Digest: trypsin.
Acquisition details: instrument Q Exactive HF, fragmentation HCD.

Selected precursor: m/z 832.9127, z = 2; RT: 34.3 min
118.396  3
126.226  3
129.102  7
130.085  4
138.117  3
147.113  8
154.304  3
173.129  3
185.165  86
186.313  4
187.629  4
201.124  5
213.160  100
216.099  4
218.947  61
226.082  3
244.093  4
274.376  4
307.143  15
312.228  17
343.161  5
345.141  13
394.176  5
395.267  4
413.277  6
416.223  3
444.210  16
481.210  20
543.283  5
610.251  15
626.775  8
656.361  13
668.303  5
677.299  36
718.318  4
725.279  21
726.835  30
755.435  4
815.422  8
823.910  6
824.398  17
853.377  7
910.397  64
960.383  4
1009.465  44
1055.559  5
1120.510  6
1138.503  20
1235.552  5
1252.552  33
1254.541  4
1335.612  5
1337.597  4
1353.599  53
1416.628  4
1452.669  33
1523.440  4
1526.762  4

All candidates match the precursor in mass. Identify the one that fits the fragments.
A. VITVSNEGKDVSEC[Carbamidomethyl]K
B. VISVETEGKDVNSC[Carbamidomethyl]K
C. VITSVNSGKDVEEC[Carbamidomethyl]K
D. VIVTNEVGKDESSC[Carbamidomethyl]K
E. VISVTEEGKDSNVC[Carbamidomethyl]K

D

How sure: 0.99
Labelled peaks: [(129.102, "y1-H2O"), (130.085, "y1-NH3"), (147.113, "y1"), (173.129, "internal VT-CO"), (185.165, "a2"), (201.124, "internal VT"), (213.160, "b2"), (216.099, "internal TN"), (226.082, "internal NE-H2O"), (244.093, "internal NE"), (307.143, "y2"), (312.228, "b3"), (343.161, "internal NEV"), (345.141, "internal TNE"), (394.176, "y3"), (395.267, "b4-H2O"), (413.277, "b4"), (444.210, "internal VTNE"), (481.210, "y4"), (610.251, "y5"), (626.775, "y11++"), (656.361, "b6"), (668.303, "y12-H2O++"), (677.299, "y12++"), (718.318, "y13-NH3++"), (725.279, "y6"), (726.835, "y13++"), (755.435, "b7"), (823.910, "parent-H2O++"), (824.398, "parent-NH3++"), (853.377, "y7"), (910.397, "y8"), (1009.465, "y9"), (1055.559, "b10"), (1120.510, "y10-H2O"), (1138.503, "y10"), (1252.552, "y11"), (1353.599, "y12"), (1452.669, "y13")]